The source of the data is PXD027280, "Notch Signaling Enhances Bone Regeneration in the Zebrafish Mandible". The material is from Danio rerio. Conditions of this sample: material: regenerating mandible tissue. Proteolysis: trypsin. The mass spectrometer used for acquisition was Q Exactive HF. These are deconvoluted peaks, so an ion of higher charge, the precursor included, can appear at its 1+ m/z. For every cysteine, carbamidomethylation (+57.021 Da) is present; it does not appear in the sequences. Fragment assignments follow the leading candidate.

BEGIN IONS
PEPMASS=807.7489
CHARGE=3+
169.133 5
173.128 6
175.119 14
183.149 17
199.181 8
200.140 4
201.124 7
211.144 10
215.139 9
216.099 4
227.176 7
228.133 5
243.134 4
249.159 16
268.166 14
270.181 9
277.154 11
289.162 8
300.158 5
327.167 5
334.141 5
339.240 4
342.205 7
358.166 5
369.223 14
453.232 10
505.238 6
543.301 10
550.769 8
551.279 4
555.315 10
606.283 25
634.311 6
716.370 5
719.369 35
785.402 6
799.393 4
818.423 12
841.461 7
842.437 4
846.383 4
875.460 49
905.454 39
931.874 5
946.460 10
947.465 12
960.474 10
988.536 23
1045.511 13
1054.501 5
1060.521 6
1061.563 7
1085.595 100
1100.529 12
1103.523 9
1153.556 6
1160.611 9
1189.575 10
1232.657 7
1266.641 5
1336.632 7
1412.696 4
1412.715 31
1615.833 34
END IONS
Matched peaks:
1085.595: y10
875.460: y8
719.369: y6
606.283: y5
988.536: y9
183.149: PL-CO internal
249.159: a2
268.166: PLG internal
175.119: y1
1100.529: b10-H2O
277.154: b2
211.144: PL internal
543.301: y10(2+)
1189.575: b11
960.474: b8
270.181: LGV internal
215.139: LT internal
199.181: IL-CO internal
289.162: y2
1232.657: y11
227.176: IL internal
1336.632: b12
634.311: b5
505.238: y4
327.167: PTQ internal
243.134: LE internal
Interpretation: YILEDPTQASAFPLGVLTSENR [very high]
Theoretical neutral mass: 2420.2224 Da
Precursor error: +1.0 ppm
Matched intensity: 56%
Bond coverage: 12 of 21
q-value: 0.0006
Source protein: Carnitine O-palmitoyltransferase 2, mitochondrial (cpt2, Q5U3U3)
Residues: 287-308
Observed mass: 2420.225 Da
Residues the ladder does not order: Y1-I2, L3-D5, P6-Q8, A9-A11, G15-V16, S19-E20